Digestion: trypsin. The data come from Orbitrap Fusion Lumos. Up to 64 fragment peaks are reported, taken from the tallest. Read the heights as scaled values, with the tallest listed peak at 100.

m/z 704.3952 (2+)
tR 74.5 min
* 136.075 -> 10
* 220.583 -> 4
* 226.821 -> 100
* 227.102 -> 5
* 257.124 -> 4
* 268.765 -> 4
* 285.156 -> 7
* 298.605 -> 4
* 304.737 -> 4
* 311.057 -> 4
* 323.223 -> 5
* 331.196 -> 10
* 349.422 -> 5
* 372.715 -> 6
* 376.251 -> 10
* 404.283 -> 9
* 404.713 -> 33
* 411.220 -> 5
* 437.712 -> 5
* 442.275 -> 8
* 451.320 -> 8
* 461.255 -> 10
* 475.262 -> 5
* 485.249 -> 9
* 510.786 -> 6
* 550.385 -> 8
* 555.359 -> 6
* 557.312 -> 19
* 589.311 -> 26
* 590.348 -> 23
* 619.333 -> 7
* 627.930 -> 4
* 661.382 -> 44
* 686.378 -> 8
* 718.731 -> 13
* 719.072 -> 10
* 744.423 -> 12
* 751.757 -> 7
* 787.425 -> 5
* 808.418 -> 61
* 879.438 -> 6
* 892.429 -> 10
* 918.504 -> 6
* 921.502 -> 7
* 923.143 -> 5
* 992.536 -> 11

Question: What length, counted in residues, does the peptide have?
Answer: A total of 11 residues.

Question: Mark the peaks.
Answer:
mz,ion
404.283,b1
590.348,b3
661.382,b4
808.418,b5
921.502,b6
992.536,b7
744.423,b5-CH4SO
257.124,internal AQG
285.156,internal QGV

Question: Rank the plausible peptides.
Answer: [TMTpro]-VADAM[Oxidation]LAQGVI
Assignment confidence: 0.99

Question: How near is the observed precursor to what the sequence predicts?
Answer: Theoretical m/z = 704.3955, thus error = -0.4 ppm.

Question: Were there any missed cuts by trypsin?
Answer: The peptide contains none.